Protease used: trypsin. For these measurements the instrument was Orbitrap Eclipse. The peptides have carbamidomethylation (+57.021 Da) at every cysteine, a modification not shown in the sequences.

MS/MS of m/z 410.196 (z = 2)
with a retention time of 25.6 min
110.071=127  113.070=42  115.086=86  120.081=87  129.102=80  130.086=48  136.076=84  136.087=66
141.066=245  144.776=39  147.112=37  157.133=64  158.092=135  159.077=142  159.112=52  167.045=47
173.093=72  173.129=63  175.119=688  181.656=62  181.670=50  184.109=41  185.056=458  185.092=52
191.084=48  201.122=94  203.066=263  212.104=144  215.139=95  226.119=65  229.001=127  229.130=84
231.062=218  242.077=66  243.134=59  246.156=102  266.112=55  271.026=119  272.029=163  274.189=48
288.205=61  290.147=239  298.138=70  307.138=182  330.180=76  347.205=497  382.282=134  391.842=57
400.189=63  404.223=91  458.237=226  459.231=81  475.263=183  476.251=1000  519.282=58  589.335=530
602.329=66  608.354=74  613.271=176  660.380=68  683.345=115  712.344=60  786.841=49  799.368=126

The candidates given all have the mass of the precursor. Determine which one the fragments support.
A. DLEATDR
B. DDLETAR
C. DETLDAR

DDLETAR, option B. Count the b and y ions that match: 2 for A, 6 for B and 2 for C.

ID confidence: very high, 99%
Annotated peaks: 158.09 is y1-NH3, 173.09 is internal-TA, 175.12 is y1, 203.07 is a2, 215.14 is internal-LE-CO, 229.13 is y2-NH3, 231.06 is b2, 243.13 is internal-LE, 246.16 is y2, 330.18 is y3-NH3, 347.21 is y3, 458.24 is y4-H2O, 476.25 is y4, 589.34 is y5